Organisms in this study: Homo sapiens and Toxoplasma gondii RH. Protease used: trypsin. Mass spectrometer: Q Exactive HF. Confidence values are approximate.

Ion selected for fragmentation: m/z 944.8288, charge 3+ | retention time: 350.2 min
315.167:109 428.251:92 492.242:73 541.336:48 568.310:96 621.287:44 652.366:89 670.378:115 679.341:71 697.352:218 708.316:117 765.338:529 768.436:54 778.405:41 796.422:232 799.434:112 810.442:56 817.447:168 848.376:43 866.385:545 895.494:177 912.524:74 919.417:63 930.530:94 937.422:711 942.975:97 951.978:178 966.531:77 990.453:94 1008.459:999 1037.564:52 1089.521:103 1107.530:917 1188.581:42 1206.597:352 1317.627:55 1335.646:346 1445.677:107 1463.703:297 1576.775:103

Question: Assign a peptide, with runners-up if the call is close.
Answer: SVQILEFLPGATLQEVVAATGSESTER
P(correct): 99%

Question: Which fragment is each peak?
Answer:
m/z 315.167: b3
m/z 428.251: b4
m/z 492.242: y4
m/z 541.336: b5
m/z 568.310: internal PGATLQ
m/z 621.287: y5
m/z 652.366: b6-H2O
m/z 670.378: b6
m/z 708.316: y6
m/z 765.338: y7
m/z 799.434: b7-H2O
m/z 817.447: b7
m/z 848.376: y8-H2O
m/z 866.385: y8
m/z 912.524: b8-H2O
m/z 919.417: y9-H2O
m/z 930.530: b8
m/z 937.422: y9
m/z 942.975: y19-H2O^2
m/z 951.978: y19^2
m/z 990.453: y10-H2O
m/z 1008.459: y10
m/z 1089.521: y11-H2O
m/z 1107.530: y11
m/z 1188.581: y12-H2O
m/z 1206.597: y12
m/z 1317.627: y13-H2O
m/z 1335.646: y13
m/z 1445.677: y14-H2O
m/z 1463.703: y14
m/z 1576.775: y15

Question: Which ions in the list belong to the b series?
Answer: b3, b4, b5, b6, b7 and b8.

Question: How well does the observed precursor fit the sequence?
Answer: The expected m/z is 944.8257, making the error +3.3 ppm.